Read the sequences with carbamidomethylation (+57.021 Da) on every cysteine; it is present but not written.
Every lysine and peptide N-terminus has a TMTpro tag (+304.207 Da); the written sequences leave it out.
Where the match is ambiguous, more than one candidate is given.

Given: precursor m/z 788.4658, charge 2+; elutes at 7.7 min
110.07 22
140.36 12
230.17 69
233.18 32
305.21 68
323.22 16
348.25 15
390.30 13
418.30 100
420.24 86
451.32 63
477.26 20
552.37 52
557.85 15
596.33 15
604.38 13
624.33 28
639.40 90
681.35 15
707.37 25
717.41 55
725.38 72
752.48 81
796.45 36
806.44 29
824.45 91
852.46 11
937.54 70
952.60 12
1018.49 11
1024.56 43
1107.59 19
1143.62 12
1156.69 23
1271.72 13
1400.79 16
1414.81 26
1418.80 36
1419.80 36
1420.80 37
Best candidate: DGTFVISKT
Match probability: 55%
Alternatives: DGFTVISKT - 45%
Measured neutral mass: 1574.917 Da
Matched peaks for the leading candidate:
824.45 b5
639.40 y3
420.24 b1
752.48 y4
725.38 b4
937.54 b6
305.21 intact tag
552.37 y2
1024.56 b7
796.45 a5
806.44 b5-H2O
707.37 b4-H2O
1156.69 y8
477.26 b2

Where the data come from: Organism(s): Homo sapiens. Protein cleavage by trypsin. Acquired on Orbitrap Astral with HCD.